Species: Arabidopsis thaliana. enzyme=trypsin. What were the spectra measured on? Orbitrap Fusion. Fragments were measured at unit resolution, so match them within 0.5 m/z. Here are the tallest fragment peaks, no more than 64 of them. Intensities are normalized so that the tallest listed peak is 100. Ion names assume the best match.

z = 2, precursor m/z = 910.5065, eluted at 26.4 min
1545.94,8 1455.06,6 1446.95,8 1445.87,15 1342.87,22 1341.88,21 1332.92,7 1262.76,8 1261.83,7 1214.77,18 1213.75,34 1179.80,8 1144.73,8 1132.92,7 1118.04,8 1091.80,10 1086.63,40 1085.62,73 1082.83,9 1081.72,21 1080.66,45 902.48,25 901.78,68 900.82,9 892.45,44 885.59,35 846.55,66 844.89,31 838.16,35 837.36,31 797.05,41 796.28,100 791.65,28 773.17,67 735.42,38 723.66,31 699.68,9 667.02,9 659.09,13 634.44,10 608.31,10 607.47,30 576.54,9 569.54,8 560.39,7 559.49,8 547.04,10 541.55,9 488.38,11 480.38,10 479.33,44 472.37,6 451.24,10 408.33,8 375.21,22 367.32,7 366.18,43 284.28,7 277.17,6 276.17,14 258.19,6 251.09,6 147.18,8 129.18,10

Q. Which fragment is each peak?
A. {"y1 +K": 147.18, "y2 +E": 276.17, "y3 +V": 375.21, "y4 +L": 488.38, "y5 +A": 559.49, "y9": 1085.62, "y10 +K": 1213.75, "y11 +K": 1341.88, "y12 +L": 1455.06, "b3 +VEH": 366.18, "b4 +L": 479.33, "b5 +K": 607.47, "b6 +K": 735.42, "b10": 1261.83, "b11 +A": 1332.92, "b11++": 667.02, "b12 +L": 1445.87, "b12++": 723.66, "b13++ +V": 773.17, "y1-H2O": 129.18, "y2-H2O": 258.19, "b8-H2O++": 472.37, "a4": 451.24, "p-H2O++": 901.78, "p-NH3++": 902.48, "b3 isotope": 367.32, "b4 isotope": 480.38, "b5 isotope": 608.31, "y9 isotope": 1086.63, "y10 isotope": 1214.77, "y11 isotope": 1342.87, "b12 isotope": 1446.95}

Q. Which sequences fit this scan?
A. VEHLKKPENWALVEK
Conf.: 99%
Alternatives: none